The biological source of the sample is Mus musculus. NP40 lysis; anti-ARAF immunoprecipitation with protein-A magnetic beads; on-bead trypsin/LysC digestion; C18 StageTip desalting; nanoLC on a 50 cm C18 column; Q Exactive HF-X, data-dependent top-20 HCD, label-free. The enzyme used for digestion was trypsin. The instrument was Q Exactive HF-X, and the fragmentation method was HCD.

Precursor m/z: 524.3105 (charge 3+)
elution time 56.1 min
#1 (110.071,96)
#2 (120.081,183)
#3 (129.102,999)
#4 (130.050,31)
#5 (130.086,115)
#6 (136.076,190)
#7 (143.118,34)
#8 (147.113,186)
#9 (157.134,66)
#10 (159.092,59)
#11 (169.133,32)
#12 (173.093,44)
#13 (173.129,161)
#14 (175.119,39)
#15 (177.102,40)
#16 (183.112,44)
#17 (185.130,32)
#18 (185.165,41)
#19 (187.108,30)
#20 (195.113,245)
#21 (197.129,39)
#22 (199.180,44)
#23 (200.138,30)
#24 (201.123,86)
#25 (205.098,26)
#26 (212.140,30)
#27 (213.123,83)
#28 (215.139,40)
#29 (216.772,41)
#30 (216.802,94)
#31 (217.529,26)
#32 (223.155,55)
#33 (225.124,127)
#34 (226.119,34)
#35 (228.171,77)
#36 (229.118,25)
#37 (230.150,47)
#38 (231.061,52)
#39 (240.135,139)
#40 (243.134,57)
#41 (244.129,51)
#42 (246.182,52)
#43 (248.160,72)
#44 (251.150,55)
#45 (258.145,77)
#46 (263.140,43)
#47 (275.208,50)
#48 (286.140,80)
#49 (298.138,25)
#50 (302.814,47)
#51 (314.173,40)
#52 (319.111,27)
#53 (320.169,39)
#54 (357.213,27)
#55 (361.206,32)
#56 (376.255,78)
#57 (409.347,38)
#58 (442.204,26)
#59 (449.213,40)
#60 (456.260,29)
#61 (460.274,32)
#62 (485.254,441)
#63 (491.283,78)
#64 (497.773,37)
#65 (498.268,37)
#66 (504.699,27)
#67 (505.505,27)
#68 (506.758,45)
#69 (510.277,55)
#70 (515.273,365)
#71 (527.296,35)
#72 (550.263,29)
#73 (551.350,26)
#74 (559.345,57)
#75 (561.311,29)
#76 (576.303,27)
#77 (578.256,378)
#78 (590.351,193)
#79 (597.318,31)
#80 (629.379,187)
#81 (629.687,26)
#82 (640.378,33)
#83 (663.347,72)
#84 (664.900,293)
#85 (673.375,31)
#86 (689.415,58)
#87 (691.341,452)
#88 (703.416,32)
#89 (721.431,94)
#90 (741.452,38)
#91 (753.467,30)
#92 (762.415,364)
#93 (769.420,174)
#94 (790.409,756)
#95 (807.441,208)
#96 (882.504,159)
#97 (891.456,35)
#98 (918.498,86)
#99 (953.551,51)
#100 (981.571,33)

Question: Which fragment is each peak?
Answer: y1-H2O = 129.102, b1 = 130.050, y1-NH3 = 130.086, y1 = 147.113, a2 = 215.139, b2-H2O = 225.124, y2-H2O = 230.150, b2 = 243.134, y2 = 248.160, b3 = 314.173, y3 = 376.255, internal LRGE = 456.260, y4 = 491.283, y5 = 590.351, y11^2 = 629.379, b6 = 640.378, y12^2 = 664.900, y6 = 689.415, b7 = 769.420, b8 = 882.504, b9 = 981.571

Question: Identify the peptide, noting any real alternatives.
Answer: [Acetyl]-SLALRGELVVDKTK [99%]

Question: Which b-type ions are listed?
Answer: b1, b2, b3, b6, b7, b8 and b9.

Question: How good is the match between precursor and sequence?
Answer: Theoretical m/z = 524.3103, thus error = +0.4 ppm.

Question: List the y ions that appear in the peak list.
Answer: y1, y2, y3, y4, y5, y6, y11 and y12.

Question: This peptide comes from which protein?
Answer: Centrin-3 (Cetn3, O35648), residues 2 to 15.